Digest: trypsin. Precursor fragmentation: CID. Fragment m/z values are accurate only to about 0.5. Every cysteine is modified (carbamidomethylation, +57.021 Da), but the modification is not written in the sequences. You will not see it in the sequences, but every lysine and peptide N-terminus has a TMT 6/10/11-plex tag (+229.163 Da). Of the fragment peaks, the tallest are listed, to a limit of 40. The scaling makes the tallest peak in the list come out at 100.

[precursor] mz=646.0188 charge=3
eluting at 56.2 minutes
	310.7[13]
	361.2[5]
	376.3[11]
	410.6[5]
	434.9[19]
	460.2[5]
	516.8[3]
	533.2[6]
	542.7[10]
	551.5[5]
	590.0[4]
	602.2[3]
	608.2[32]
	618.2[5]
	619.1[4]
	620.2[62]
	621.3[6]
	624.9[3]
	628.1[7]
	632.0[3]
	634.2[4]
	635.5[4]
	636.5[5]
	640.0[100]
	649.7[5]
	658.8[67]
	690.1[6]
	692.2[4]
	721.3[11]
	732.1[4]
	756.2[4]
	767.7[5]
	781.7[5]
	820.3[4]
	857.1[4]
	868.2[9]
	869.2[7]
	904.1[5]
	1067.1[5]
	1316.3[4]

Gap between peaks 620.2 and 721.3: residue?
A residue mass of 101.0, that of threonine (T), matches the observed gap of 101.1.

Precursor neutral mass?
The value is 1935.035 Da, the product of (m/z − 1.00728) and 3.

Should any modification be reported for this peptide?
No, none to report.

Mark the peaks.
y1 = 376.3, y3 = 620.2, y3(2+) = 310.7, y4 = 721.3, y4(2+) = 361.2, y8(2+) = 533.2, y11(2+) = 690.1, b2 = 460.2, b4 = 628.1, b5 = 756.2, b9(2+) = 551.5, b10(2+) = 608.2, b11 = 1316.3, b11(2+) = 658.8, y3-H2O = 602.2, b9-H2O(2+) = 542.7, b11-H2O(2+) = 649.7, precursor-H2O(3+) = 640.0, y3 13C = 621.3

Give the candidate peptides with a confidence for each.
TEPAQDSSGLTPFK
Confidence: 0.99

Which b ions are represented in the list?
b2, b4, b5, b9, b10 and b11.

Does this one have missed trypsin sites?
None.